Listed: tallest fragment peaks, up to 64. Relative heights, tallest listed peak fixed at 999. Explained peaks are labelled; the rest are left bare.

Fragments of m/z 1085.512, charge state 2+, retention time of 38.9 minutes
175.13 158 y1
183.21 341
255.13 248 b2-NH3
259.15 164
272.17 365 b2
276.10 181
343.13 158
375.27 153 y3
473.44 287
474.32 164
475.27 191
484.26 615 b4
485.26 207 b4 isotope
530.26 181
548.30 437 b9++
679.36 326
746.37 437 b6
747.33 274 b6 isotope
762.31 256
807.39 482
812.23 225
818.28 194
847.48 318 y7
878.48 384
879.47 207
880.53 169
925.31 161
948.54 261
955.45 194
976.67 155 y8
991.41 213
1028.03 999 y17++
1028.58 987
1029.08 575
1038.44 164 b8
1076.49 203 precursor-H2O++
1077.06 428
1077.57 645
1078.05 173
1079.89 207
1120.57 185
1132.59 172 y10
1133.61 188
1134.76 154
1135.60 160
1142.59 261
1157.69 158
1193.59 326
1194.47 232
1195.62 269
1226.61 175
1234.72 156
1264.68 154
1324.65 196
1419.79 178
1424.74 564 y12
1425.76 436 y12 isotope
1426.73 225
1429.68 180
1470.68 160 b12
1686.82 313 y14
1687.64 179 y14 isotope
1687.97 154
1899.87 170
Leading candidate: DRPDFDYEGVEFPVEISR [near certain, 99%]
PTMs: none
Calculated mass: 2169.0015 Da
Explained intensity: 37%
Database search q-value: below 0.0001
Protein's organism: Nitrosopumilus maritimus
Precursor neutral mass: 2169.009 Da
Residues whose order the peaks leave open: P3-D4, F5-D6, Y7-E8, P13-E15, I16-S17

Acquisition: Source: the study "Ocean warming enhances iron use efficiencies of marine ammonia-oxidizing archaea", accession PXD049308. Sample source (organism): Nitrosopumilus maritimus SCM1. The sample: strain: SCM1; material: whole cells; medium: trace metal clean medium with 1 mM ammonia. enzyme=trypsin. For these measurements the instrument was Orbitrap Fusion. Low-resolution MS/MS; allow 0.5 m/z on fragment masses.